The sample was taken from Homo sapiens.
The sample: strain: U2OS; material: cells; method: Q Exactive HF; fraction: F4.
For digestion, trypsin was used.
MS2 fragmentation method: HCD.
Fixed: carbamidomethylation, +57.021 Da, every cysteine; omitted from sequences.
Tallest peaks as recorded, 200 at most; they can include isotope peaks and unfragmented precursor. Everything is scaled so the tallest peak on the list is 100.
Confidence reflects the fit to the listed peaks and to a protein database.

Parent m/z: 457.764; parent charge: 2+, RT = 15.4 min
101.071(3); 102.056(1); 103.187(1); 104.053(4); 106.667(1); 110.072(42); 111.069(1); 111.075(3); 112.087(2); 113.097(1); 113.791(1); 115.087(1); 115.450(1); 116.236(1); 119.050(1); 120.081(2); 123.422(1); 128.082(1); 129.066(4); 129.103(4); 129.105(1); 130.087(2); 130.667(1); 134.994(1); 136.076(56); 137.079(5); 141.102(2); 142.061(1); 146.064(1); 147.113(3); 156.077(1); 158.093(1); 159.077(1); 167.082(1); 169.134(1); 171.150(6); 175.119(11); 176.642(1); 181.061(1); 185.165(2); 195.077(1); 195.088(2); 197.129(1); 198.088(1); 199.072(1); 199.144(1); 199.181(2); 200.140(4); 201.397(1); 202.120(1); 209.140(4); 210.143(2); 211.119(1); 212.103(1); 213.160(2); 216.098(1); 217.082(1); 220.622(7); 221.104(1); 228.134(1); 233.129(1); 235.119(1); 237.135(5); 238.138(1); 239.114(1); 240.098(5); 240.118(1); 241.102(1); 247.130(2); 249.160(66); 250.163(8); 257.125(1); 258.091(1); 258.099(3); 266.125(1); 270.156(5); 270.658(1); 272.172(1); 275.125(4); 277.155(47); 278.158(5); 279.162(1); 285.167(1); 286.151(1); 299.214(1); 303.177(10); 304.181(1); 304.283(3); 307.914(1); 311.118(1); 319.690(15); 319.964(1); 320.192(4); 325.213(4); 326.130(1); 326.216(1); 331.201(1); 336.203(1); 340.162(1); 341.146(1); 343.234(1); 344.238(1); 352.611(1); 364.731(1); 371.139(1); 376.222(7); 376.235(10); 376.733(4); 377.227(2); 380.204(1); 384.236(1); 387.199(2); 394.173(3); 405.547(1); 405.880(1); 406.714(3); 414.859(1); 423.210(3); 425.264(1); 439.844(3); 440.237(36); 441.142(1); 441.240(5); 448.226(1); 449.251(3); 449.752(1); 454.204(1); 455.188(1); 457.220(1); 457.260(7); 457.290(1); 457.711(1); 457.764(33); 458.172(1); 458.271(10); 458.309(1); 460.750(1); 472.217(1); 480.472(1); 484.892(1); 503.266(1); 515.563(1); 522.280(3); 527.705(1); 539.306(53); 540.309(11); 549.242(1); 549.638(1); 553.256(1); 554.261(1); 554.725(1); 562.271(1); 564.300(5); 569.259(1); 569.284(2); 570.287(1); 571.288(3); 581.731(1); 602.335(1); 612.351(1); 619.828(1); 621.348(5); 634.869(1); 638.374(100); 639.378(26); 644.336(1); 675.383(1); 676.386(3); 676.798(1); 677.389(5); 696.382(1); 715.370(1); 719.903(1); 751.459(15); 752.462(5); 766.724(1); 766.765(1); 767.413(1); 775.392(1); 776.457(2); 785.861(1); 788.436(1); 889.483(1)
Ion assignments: 101.071 immonium Q; 110.072 immonium H; 111.075 immonium H isotope; 112.087 immonium R-NH3; 136.076 immonium Y; 137.079 immonium Y isotope; 158.093 y1-NH3; 171.150 int(VV-CO); 175.119 y1; 185.165 int(LV-CO); 199.144 int(VV); 209.140 int(VH-CO); 213.160 int(LV); 237.135 int(VH); 238.138 int(VH) isotope; 249.160 a2; 250.163 a2 isotope; 266.125 int(HQ); 270.156 y4++; 270.658 y4++ isotope; 277.155 b2; 278.158 b2 isotope; 279.162 b2 2nd isotope; 285.167 y2-H2O; 286.151 y2-NH3; 303.177 y2; 304.181 y2 isotope; 319.690 y5++; 320.192 y5++ isotope; 336.203 int(VVH); 376.222 b3; 376.235 y6++; 376.733 y6++ isotope; 377.227 b3 isotope; 423.210 y3-NH3; 440.237 y3; 441.240 y3 isotope; 449.251 prec-NH3++; 449.752 prec-NH3++ isotope; 457.764 prec++; 522.280 y4-NH3; 539.306 y4; 540.309 y4 isotope; 612.351 b5; 621.348 y5-NH3; 638.374 y5; 639.378 y5 isotope; 751.459 y6; 752.462 y6 isotope
Interpretation: YLVVHQR (0.99)
Chemical formula: C42H67N13O10
Calculated monoisotopic mass: 913.5134 Da
Intensity explained: 78%
Cleavages seen: 6 of 6
Order taken from the database: none